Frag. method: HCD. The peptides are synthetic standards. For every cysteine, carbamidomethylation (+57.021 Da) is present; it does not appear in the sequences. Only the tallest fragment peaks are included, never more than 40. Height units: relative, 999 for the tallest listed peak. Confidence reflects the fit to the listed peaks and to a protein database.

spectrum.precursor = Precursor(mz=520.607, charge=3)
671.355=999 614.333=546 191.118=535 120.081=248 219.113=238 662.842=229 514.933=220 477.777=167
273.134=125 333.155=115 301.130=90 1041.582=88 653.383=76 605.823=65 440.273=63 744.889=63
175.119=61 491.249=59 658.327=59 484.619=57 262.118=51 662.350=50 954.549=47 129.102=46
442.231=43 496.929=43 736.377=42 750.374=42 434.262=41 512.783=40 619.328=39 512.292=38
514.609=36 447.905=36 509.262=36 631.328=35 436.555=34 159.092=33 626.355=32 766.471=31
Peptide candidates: {"AFNWSSTLNVHKR": 0.99}
Monoisotopic mass: 1558.8005 Da
Share of listed intensity explained: 90%
Measured neutral mass: 1558.799 Da
Order not fixed by the main ion series: N9-V10, H11-K12
Assignments:
| m/z | ion |
|---|---|
| 120.08 | F immonium |
| 159.09 | W immonium |
| 175.12 | y1 |
| 191.12 | a2 |
| 219.11 | b2 |
| 262.12 | internal FN |
| 273.13 | internal NW-CO |
| 301.13 | internal NW |
| 333.16 | b3 |
| 434.26 | y7++ |
| 440.27 | y3 |
| 447.91 | y11+++ |
| 477.78 | y8++ |
| 496.93 | y12+++ |
| 512.29 | y9-H2O++ |
| 512.78 | y9-NH3++ |
| 514.61 | precursor-H2O+++ |
| 514.93 | precursor-NH3+++ |
| 605.82 | y10-NH3++ |
| 614.33 | y10++ |
| 653.38 | y5 |
| 662.35 | y11-H2O++ |
| 662.84 | y11-NH3++ |
| 671.36 | y11++ |
| 736.38 | y12-NH3++ |
| 744.89 | y12++ |
| 766.47 | y6 |
| 954.55 | y8 |
| 1041.58 | y9 |